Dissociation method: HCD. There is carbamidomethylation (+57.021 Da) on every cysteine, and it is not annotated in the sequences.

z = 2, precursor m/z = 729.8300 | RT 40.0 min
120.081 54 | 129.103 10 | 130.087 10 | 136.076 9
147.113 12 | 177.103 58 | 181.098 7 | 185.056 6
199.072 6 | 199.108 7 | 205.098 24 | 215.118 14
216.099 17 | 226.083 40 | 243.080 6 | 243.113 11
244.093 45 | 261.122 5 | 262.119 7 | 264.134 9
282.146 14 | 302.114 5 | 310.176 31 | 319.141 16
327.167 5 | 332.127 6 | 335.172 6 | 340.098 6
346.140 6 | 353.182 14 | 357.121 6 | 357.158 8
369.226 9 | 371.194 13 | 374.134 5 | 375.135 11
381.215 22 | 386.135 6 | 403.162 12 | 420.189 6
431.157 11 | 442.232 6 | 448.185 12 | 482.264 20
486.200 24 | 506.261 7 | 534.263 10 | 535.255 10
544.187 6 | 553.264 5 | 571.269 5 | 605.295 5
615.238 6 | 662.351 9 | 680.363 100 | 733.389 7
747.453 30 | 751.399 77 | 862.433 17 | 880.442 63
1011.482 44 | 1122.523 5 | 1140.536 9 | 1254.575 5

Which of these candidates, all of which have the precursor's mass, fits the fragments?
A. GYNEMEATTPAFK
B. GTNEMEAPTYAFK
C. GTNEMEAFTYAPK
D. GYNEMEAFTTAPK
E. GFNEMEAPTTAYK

It is E, GFNEMEAPTTAYK.

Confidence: high
Fragment ions: 680.363 [y6], 751.399 [y7], 880.442 [y8], 177.103 [a2], 120.081 [imm. F], 244.093 [int(NE)], 1011.482 [y9], 226.083 [int(NE-H2O)], 310.176 [y2], 205.098 [b2], 381.215 [y3], 482.264 [y4], 862.433 [y8-H2O], 216.099 [int(NE-CO)], 319.141 [b3], 371.194 [int(APTT)], 147.113 [y1], 448.185 [b4], 375.135 [int(NEM)], 431.157 [b4-NH3], 130.087 [y1-NH3], 129.103 [y1-H2O], 1140.536 [y10], 662.351 [y6-H2O], 136.076 [imm. Y], 262.119 [int(FN)], 199.108 [int(PT)], 181.098 [int(PT-H2O)], 733.389 [y7-H2O], 357.121 [int(NEM-H2O)], 332.127 [int(MEA)], 420.189 [a4], 1122.523 [y10-H2O], 302.114 [b3-NH3], 1254.575 [y11]